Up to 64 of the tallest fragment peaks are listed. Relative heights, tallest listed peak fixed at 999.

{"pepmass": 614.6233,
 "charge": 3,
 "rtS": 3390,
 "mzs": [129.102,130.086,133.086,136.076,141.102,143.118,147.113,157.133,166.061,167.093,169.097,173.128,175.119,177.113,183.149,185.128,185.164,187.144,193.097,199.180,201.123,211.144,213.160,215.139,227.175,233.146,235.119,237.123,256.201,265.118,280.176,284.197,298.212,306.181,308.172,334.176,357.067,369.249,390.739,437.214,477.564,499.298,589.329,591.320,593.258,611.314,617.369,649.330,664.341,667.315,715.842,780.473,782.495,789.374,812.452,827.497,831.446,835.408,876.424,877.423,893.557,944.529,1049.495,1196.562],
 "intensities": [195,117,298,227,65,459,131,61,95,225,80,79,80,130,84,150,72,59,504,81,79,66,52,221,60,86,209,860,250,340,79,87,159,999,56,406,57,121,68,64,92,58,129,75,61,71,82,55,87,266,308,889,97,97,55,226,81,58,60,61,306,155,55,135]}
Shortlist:
1) TYFPHFDVSHGSAQVK with a sodium ion in place of a proton (+21.982 Da) (unlocalised): tentative
Observed mass: 1840.848 Da
What each peak is:
- 237.123: a2
- 265.118: b2
- 715.842: y13^2+
- 667.315: y12^2+
- 136.076: imm(Y)
- 129.102: y1-18
- 1196.562: y11
- 147.113: y1
- 589.329: y6
- 130.086: y1-17
- 789.374: y14^2+
- 477.564: y13^3+
- 1049.495: y10

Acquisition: Runs compare knockout and wild-type samples across two acquisition batches. The later batch pairs liver and lung samples from individual knockout and wild-type animals; the earlier batch splits samples into H and L groups. Experimental condition: genotype: wild type; material: lung. Protease for the digest: trypsin. Fragmentation: HCD.